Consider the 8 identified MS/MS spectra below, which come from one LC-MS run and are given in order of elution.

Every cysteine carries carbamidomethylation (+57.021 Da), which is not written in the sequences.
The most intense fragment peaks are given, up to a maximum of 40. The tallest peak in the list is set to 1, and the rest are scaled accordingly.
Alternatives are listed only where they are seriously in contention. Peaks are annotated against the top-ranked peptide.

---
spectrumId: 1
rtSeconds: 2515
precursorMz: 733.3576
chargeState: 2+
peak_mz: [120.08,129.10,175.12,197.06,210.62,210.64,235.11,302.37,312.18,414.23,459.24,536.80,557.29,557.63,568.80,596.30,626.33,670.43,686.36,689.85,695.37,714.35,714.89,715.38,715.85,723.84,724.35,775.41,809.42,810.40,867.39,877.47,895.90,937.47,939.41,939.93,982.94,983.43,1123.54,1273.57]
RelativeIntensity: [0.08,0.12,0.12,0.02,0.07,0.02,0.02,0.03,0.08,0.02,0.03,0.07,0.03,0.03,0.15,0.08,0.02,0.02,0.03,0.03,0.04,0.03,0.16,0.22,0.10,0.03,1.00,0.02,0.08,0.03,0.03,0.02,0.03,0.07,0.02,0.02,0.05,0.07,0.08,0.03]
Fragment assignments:
- 175.12: y1 +R
- 312.18: y2 +H
- 459.24: y3 +F
- 596.30: y4 +H
- 695.37: y5 +V
- 809.42: y6 +N
- 937.47: y7 +Q
- 1123.54: y8 +W
- 626.33: y9²⁺ +K
- 197.06: b2-H2O
- 1273.57: b10-H2O
- 724.35: parent-H2O²⁺
- 120.08: imm. F
Candidate: [Acetyl]-DGKWQNVHFHR (99%)
Elemental formula: C66H92N22O17 | Monoisotopic mass: 1464.7011 Da | Precursor error: -0.3 ppm | Share of listed intensity explained: 54% | Protein match: Calcium/calmodulin-dependent protein kinase type II subunit delta (CAMK2D, Q13557) | Position in protein: 459-469 | Species: Homo sapiens

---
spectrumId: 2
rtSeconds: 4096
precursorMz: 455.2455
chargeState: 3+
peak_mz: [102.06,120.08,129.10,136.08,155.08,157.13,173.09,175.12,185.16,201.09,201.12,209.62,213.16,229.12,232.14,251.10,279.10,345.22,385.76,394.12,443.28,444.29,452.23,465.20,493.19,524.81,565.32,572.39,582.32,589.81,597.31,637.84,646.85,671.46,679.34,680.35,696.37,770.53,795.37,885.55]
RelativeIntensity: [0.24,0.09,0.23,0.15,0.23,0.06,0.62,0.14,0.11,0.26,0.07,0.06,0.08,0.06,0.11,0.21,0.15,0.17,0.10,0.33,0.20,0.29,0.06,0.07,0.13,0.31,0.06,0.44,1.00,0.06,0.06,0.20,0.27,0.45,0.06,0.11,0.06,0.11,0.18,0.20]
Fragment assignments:
- 175.12: y1 +R
- 232.14: y2 +G
- 345.22: y3 +I
- 444.29: y4 +V
- 572.39: y5 +K
- 671.46: y6 +V
- 770.53: y7 +V
- 385.76: y7²⁺
- 885.55: y8 +D
- 443.28: y8²⁺
- 524.81: y9²⁺ +Y
- 582.32: y10²⁺ +D
- 646.85: y11²⁺ +E
- 201.09: b2 +AE
- 637.84: y11-H2O²⁺
- 173.09: a2
- 185.16: VI-CO internal
- 213.16: VI internal
- 251.10: DY-CO internal
- 279.10: DY internal
- 394.12: DYD internal
- 493.19: DYDV internal
- 102.06: imm. E
- 136.08: imm. Y
Candidate: AEDYDVVKVIGR (99%)
Elemental formula: C60H98N16O20 | Monoisotopic mass: 1362.7143 Da | Precursor error: +0.2 ppm | Share of listed intensity explained: 81% | Protein match: Rho-associated protein kinase 2 (ROCK2, O75116) | Position in protein: 89-100 | Species: Homo sapiens

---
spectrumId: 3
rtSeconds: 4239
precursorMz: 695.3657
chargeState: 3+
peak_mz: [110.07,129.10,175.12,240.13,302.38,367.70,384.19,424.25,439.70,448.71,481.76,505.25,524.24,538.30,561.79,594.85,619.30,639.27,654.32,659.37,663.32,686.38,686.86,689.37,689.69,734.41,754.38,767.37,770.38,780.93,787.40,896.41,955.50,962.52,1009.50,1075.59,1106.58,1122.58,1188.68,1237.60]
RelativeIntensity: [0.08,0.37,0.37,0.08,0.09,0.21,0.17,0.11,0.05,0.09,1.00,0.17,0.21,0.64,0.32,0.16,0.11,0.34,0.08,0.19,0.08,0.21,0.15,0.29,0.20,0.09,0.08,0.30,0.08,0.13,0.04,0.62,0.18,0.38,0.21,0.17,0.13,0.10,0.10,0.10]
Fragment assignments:
- 175.12: y1 +R
- 639.27: y5
- 767.37: y6 +K
- 384.19: y6²⁺
- 896.41: y7 +E
- 448.71: y7²⁺
- 1009.50: y8 +I
- 505.25: y8²⁺
- 1122.58: y9 +L
- 561.79: y9²⁺
- 1237.60: y10 +D
- 619.30: y10²⁺
- 734.41: b6
- 367.70: b6²⁺
- 424.25: b7²⁺ +L
- 962.52: b8 +D
- 481.76: b8²⁺
- 538.30: b9²⁺ +L
- 1188.68: b10 +I
- 594.85: b10²⁺
- 659.37: b11²⁺ +E
- 780.93: b13²⁺ +KD
- 955.50: b16²⁺ +YAD
- 439.70: y7-H2O²⁺
- 689.37: parent-H2O³⁺
- 689.69: parent-NH3³⁺
- 110.07: imm. H
Candidate: HRLQAQLDLIEKDYADR (99%)
Elemental formula: C90H146N28O29 | Monoisotopic mass: 2083.0811 Da | Precursor error: -2.8 ppm | Share of listed intensity explained: 79% | Protein match: Fructosamine-3-kinase (FN3K, Q9H479) | Position in protein: 171-187 | Species: Homo sapiens

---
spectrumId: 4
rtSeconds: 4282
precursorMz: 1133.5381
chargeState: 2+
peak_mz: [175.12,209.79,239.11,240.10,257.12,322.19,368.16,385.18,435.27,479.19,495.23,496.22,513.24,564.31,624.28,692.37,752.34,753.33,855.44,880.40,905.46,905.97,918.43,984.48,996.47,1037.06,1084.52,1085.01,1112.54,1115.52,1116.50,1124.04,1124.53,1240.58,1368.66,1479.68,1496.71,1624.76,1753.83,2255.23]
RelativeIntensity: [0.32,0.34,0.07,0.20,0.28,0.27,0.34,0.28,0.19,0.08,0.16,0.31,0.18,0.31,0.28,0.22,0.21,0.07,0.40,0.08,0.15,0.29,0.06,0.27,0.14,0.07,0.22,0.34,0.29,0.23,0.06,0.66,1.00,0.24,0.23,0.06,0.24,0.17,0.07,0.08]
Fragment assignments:
- 175.12: y1 +R
- 322.19: y2 +F
- 435.27: y3 +L
- 564.31: y4 +E
- 692.37: y5 +Q
- 855.44: y6 +Y
- 984.48: y7 +E
- 1112.54: y8 +Q
- 1240.58: y9 +Q
- 1368.66: y10 +Q
- 1496.71: y11 +Q
- 1624.76: y12 +Q
- 257.12: b2 +QQ
- 385.18: b3 +Q
- 513.24: b4 +Q
- 1479.68: y11-NH3
- 996.47: y15-NH3²⁺
- 239.11: b2-H2O
- 240.10: b2-NH3
- 368.16: b3-NH3
- 495.23: b4-H2O
- 496.22: b4-NH3
- 624.28: b5-NH3
- 752.34: b6-NH3
- 880.40: b7-NH3
- 1124.04: parent-H2O²⁺
- 1124.53: parent-NH3²⁺
Candidate: QQQQQQQQQQEYQELFR selected as M+1 (90%)
Elemental formula: C95H145N31O34 | Monoisotopic mass: 2264.0570 Da | Share of listed intensity explained: 78% | Protein match: Serine/threonine-protein kinase SIK3 (SIK3, Q9Y2K2) | Position in protein: 1004-1020 | Species: Homo sapiens

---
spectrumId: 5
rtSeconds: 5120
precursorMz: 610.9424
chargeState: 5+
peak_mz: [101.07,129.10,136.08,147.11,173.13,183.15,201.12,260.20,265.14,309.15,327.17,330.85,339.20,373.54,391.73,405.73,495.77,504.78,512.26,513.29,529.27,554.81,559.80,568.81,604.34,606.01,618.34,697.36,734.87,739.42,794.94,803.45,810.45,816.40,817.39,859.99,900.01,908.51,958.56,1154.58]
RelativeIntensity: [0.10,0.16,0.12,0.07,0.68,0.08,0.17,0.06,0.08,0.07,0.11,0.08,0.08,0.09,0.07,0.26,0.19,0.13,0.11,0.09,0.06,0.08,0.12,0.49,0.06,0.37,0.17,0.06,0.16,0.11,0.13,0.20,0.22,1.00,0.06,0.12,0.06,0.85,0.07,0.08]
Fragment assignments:
- 147.11: y1 +K
- 739.42: y12²⁺
- 803.45: y13²⁺ +Q
- 859.99: y14²⁺ +L
- 908.51: y15²⁺ +P
- 606.01: y15³⁺
- 529.27: b4
- 265.14: b4²⁺
- 697.36: b6 +PA
- 810.45: b7 +L
- 405.73: b7²⁺
- 504.78: b9²⁺ +PT
- 568.81: b10²⁺ +Q
- 618.34: b11²⁺ +V
- 129.10: y1-H2O
- 794.94: y13-NH3²⁺
- 900.01: y15-NH3²⁺
- 495.77: b9-H2O²⁺
- 559.80: b10-H2O²⁺
- 309.15: PTQ-H2O internal
- 327.17: PTQ internal
- 339.20: PLQ internal
- 101.07: imm. Q
- 136.08: imm. Y
Candidate: RKEDPALPTQVPLQYNELKLALEKEK (90%)
Elemental formula: C137H228N36O42 | Monoisotopic mass: 3049.6812 Da | Precursor error: -1.8 ppm | Share of listed intensity explained: 60% | Protein match: Citron Rho-interacting kinase (CIT, O14578) | Position in protein: 1244-1269 | Species: Homo sapiens

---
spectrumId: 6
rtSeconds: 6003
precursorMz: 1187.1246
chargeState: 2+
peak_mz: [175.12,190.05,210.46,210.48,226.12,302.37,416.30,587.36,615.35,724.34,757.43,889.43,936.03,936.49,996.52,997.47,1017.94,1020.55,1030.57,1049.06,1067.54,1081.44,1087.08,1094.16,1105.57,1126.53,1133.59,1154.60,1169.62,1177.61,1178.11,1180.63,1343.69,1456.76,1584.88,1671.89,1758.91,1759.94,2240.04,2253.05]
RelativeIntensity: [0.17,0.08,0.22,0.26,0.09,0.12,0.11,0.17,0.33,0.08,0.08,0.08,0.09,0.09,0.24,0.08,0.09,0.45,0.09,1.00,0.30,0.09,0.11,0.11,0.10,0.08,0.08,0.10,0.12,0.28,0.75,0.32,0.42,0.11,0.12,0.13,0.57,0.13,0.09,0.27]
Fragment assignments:
- 175.12: y1 +R
- 416.30: y3 +KL
- 996.52: y8
- 1067.54: y9 +A
- 1180.63: y10 +L
- 1343.69: y11 +Y
- 1456.76: y12 +I
- 1671.89: y15 +SGA
- 1758.91: y16 +S
- 936.49: y17²⁺ +I
- 1020.55: y19²⁺ +PA
- 1049.06: y20²⁺ +G
- 615.35: b6
- 1030.57: b11
- 587.36: a6
- 1178.11: parent-H2O²⁺
- 226.12: GPA internal
Candidate: YLGPAISSGAIYLASSYQDKLR (99%)
Elemental formula: C108H169N27O33 | Monoisotopic mass: 2372.2376 Da | Precursor error: -1.2 ppm | Share of listed intensity explained: 65% | Protein match: Citron Rho-interacting kinase (CIT, O14578) | Position in protein: 1873-1894 | Species: Homo sapiens

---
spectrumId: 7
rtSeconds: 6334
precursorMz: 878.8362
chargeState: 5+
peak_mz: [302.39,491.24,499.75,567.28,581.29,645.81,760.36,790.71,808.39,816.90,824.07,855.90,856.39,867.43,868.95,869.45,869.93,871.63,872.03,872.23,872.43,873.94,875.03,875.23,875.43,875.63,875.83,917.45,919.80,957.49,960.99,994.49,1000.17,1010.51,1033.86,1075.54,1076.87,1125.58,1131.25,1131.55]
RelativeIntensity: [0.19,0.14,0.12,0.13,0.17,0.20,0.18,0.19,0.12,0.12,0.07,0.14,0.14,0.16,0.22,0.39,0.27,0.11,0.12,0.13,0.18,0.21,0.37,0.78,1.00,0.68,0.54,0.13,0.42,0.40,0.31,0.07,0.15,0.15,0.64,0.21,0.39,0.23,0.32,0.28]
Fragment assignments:
- 873.94: y16²⁺
- 917.45: y17²⁺ +S
- 960.99: y18²⁺ +S
- 1010.51: y19²⁺ +V
- 919.80: y25³⁺
- 957.49: y26³⁺ +I
- 1000.17: y27³⁺ +Q
- 1033.86: y28³⁺ +T
- 1076.87: y29³⁺ +E
- 1131.25: y30³⁺ +Y
- 499.75: b8²⁺
- 581.29: b9²⁺ +Y
- 645.81: b10²⁺ +E
- 760.36: b12²⁺ +TQ
- 816.90: b13²⁺ +I
- 867.43: b14²⁺ +T
- 790.71: b19³⁺
- 491.24: b8-NH3²⁺
- 808.39: b13-NH3²⁺
- 875.03: parent-H2O⁵⁺
- 875.23: parent-NH3⁵⁺
- 875.43: parent-NH3⁵⁺ M+1
- 875.63: parent-NH3⁵⁺ M+2
- 875.83: parent-NH3⁵⁺ M+3
Candidate: NRKDIENQYETQITQIEHEVSSSGQEVQSSAKEVTQLR selected as M+1 (90%)
Elemental formula: C182H298N56O70 | Monoisotopic mass: 4388.1480 Da | Share of listed intensity explained: 73% | Protein match: Keratin, type I cytoskeletal 9 (KRT9, P35527) | Position in protein: 337-374 | Species: Homo sapiens

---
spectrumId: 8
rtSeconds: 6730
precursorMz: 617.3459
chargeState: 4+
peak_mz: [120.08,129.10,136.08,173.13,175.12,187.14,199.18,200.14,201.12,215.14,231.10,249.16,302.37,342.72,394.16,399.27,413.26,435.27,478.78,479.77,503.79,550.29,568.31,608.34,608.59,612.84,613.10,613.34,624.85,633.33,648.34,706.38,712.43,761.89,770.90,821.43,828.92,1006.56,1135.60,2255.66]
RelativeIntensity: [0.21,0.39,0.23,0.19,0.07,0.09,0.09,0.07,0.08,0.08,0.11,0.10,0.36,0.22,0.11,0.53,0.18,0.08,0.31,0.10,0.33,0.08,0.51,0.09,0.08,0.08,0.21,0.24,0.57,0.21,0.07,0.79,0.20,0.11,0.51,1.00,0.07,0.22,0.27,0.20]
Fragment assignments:
- 175.12: y1 +R
- 435.27: y3 +FL
- 550.29: y4 +D
- 1006.56: y9
- 503.79: y9²⁺
- 1135.60: y10 +E
- 568.31: y10²⁺
- 624.85: y11²⁺ +I
- 706.38: y12²⁺ +Y
- 770.90: y13²⁺ +E
- 821.43: y14²⁺ +T
- 712.43: b6
- 413.26: b7²⁺ +L
- 761.89: y13-H2O²⁺
- 612.84: parent-H2O⁴⁺
- 187.14: LT-CO internal
- 215.14: LT internal
- 231.10: TE internal
- 394.16: TEY internal
- 120.08: imm. F
- 136.08: imm. Y
- 613.10: parent-H2O⁴⁺ M+1
Candidate: DKKLNLLTEYIEGGTLKDFLR (99%)
Elemental formula: C112H184N28O34 | Monoisotopic mass: 2465.3530 Da | Precursor error: +0.6 ppm | Share of listed intensity explained: 64% | Protein match: LIM domain kinase 2 (LIMK2, P53671) | Position in protein: 398-418 | Species: Homo sapiens

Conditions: The sample derives from Homo sapiens. Sample details: material: cultured breast cancer cells. Digestion of the proteins employed trypsin. Which fragmentation method? HCD.